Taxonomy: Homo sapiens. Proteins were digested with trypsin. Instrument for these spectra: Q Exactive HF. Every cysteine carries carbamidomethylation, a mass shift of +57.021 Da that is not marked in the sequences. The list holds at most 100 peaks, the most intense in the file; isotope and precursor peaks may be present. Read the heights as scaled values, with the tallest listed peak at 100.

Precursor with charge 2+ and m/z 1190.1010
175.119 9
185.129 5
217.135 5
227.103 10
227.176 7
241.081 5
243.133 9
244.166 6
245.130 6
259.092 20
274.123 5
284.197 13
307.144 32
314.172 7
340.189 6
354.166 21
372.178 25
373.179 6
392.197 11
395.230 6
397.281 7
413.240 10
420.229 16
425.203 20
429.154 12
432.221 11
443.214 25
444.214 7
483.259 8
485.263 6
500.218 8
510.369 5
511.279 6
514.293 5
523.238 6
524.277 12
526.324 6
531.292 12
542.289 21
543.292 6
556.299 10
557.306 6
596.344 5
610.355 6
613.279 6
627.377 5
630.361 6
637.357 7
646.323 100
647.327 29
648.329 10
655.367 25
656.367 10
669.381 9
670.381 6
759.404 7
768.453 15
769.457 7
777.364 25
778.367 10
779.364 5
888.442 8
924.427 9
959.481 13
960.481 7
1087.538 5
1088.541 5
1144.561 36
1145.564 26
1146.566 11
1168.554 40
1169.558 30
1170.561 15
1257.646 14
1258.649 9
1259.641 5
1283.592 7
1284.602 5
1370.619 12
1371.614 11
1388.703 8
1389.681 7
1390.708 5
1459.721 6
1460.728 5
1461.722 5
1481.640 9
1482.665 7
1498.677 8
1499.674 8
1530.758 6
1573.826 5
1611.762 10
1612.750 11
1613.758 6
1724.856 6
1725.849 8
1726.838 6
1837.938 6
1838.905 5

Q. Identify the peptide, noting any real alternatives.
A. EELAVLLLQSDPFFMPEICK
Certainty: 99%

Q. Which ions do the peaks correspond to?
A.
internal LA: 185.129
internal PF-CO: 217.135
internal PE: 227.103
internal LL: 227.176
b2-H2O: 241.081
internal EL: 243.133
internal PF: 245.130
b2: 259.092
internal IC: 274.123
internal LAV: 284.197
y2: 307.144
internal ELA: 314.172
internal PEI: 340.189
b3-H2O: 354.166
b3: 372.178
b3 isotope: 373.179
internal PFF: 392.197
internal LAVL: 397.281
internal ELAV: 413.240
y3: 420.229
b4-H2O: 425.203
b4: 443.214
internal LQSD: 444.214
internal PEIC: 500.218
internal PFFM: 523.238
b5-H2O: 524.277
b5: 542.289
b5 isotope: 543.292
a6: 627.377
b6-H2O: 637.357
y5: 646.323
y5 isotope: 647.327
y5 2nd isotope: 648.329
b6: 655.367
b6 isotope: 656.367
b7: 768.453
b7 isotope: 769.457
y6: 777.364
y6 isotope: 778.367
y6 2nd isotope: 779.364
y7: 924.427
y9: 1168.554
y9 isotope: 1169.558
y9 2nd isotope: 1170.561
y10: 1283.592
y10 isotope: 1284.602
y11: 1370.619
y11 isotope: 1371.614
y12-NH3: 1481.640
y12: 1498.677
y12 isotope: 1499.674
y13: 1611.762
y14: 1724.856
y14 isotope: 1725.849
y14 2nd isotope: 1726.838
y15: 1837.938

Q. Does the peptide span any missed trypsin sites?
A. There are none.

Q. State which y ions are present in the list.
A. y2, y3, y5, y6, y7, y9, y10, y11, y12, y13, y14 and y15.